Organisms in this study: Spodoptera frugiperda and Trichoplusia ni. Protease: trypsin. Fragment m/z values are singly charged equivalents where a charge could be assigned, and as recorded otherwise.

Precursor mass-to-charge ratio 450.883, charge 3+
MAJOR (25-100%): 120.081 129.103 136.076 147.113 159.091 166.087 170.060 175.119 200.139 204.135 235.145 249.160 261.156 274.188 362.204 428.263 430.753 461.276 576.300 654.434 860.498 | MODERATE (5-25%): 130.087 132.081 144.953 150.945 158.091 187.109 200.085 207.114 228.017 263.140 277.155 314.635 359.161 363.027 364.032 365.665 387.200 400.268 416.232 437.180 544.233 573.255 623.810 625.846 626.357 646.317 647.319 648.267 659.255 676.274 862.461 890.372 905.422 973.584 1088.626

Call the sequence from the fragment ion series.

In neutral form, the 3+ precursor at m/z 450.883 has a mass of 1349.627 Da.

The y ladder begins at 19.018 (water plus a proton) and is read from the C-terminus:
y1 147.113: +128.095 = K
y2 204.135: +57.022 = G
y3 261.156: +57.021 = G
y4 362.204: +101.048 = T
y5 461.276: +99.072 = V
y6 576.300: +115.024 = D
y ion 905.422: +329.122 = a gap, left open
Beyond the last y ion, up to the whole peptide (MH+): 445.21 = a gap, left open

b series | from N-terminus | start H+ (1.007):
b ion 676.274: +675.267 = a gap, left open
b ion 890.372: +214.098 = possibly D + V

Between the cleavages of b 676.274 and y 905.422, by the precursor mass: 230.05 = possibly D + D
Between the cleavages of b 676.274 and y 576.300, by the precursor mass: 99.07 = V

Together the steps give <gap 445.21><gap 230.05>VDVTGGK, with each open stretch written as its mass.

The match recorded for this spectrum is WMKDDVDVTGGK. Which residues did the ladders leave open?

- WMK: calculated 445.215, observed 445.21
- DD: calculated 230.054, observed 230.05
The peptide's calculated mass is 1349.629 Da.

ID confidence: confident
Identified fragments: 129.103: y_1-H2O, 130.087: y_1-NH3, 147.113: y_1, 159.091: W immonium, 187.109: y_2-NH3, 204.135: y_2, 261.156: y_3, 362.204: y_4, 437.180: b_7-NH3^2, 461.276: y_5, 576.300: y_6, 659.255: b_5-NH3, 676.274: b_5, 890.372: b_7, 905.422: y_9